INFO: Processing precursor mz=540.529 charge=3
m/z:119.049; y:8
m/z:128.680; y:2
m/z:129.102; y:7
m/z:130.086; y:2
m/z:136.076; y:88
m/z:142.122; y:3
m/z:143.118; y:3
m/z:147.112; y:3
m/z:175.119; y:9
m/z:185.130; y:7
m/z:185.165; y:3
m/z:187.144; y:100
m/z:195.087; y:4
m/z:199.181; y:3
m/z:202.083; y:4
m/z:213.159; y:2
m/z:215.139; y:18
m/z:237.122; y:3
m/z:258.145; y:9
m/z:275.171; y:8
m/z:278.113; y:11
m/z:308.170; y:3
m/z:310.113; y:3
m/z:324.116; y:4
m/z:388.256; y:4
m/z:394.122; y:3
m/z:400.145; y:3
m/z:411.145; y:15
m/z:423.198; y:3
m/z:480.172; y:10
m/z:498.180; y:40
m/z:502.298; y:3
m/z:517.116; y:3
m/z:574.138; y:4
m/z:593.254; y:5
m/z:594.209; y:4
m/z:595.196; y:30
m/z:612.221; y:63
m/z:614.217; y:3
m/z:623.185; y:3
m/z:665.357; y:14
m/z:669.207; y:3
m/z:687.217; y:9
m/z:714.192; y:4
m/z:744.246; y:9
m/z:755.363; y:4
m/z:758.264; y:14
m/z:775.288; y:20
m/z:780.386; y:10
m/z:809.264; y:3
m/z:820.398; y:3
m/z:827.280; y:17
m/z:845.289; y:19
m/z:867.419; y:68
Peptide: LGHDC[+45.9877]DGTYNSSC[+45.9877]R - 99%
Share of listed intensity explained: 56%; Bond coverage: 10 of 13; Observed mass: 1618.565 Da; Residues whose order the peaks leave open: L1-H3, C5-D6
Annotated peaks: 136.08 = Imm-Y; 143.12 = a2; 175.12 = y1; 195.09 = internal GH; 202.08 = internal NS; 278.11 = internal YN; 308.17 = b3; 310.11 = internal GHD; 324.12 = y2; 394.12 = y3-NH3; 411.15 = y3; 423.20 = b4; 480.17 = y4-H2O; 498.18 = y4; 517.12 = internal HDC[+45.9877]D; 594.21 = y5-H2O; 595.20 = y5-NH3; 612.22 = y5; 669.21 = b6-H2O; 687.22 = b6; 744.25 = b7; 758.26 = y6-NH3; 775.29 = y6; 827.28 = b8-H2O; 845.29 = b8

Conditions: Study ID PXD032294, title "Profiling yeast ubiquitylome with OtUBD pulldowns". The sample was sourced from Saccharomyces cerevisiae. Recorded for this sample: material: whole cell lysate, affinity pulldown eluate; medium: YPD; time: mid-exponential phase. The enzyme used for digestion was trypsin. The data come from Q Exactive.